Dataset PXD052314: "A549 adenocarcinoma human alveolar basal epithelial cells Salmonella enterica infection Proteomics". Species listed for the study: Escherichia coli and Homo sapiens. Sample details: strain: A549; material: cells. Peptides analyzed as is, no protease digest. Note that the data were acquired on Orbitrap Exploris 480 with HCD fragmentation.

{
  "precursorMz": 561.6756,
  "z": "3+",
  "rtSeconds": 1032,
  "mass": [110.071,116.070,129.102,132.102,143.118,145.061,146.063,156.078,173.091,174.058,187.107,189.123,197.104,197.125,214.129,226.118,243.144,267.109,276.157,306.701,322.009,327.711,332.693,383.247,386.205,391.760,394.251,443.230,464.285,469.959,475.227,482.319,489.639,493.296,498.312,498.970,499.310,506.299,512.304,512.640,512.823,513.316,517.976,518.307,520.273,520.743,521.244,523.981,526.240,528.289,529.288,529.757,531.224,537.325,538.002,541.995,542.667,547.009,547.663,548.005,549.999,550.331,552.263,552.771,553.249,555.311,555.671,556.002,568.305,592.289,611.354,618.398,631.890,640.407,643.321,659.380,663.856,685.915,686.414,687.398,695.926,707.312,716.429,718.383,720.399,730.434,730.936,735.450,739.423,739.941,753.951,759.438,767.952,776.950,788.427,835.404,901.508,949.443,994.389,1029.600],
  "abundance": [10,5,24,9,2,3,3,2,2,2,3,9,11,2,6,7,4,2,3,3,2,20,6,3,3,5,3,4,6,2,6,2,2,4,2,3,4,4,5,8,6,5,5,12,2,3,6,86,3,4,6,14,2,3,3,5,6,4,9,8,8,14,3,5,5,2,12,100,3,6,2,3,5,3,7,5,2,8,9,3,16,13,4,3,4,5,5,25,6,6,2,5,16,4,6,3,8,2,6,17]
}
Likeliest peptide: GRVGKRKLERVQSGL
Confidence: 0.99
Modified residues: none; Formula: C71H131N27O20; Precursor error: -0.8 ppm; Backbone bonds with an ion: 12 of 14; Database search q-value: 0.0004; Precursor neutral mass: 1682.005 Da
Fragment ions: y1 at 132.102, y2 at 189.123, y3 at 276.157, y6 at 659.380, y7 at 788.427, y8 at 901.508, y9 at 1029.600, y12^2 at 685.915, y13^2 at 735.450, y14^3 at 542.667, b2 at 214.129, b5 at 498.312, b6^2 at 327.711, b7^2 at 391.760, b9^2 at 512.823, b11^2 at 640.407, y4-H2O at 386.205, y9-H2O^2 at 506.299, b2-NH3 at 197.104, b7-NH3^2 at 383.247, b11-NH3^2 at 631.890, b12-NH3^2 at 695.926, b14-NH3^2 at 767.952, precursor-H2O^3 at 555.671, precursor-NH3^3 at 556.002, y12^2 isotope at 686.414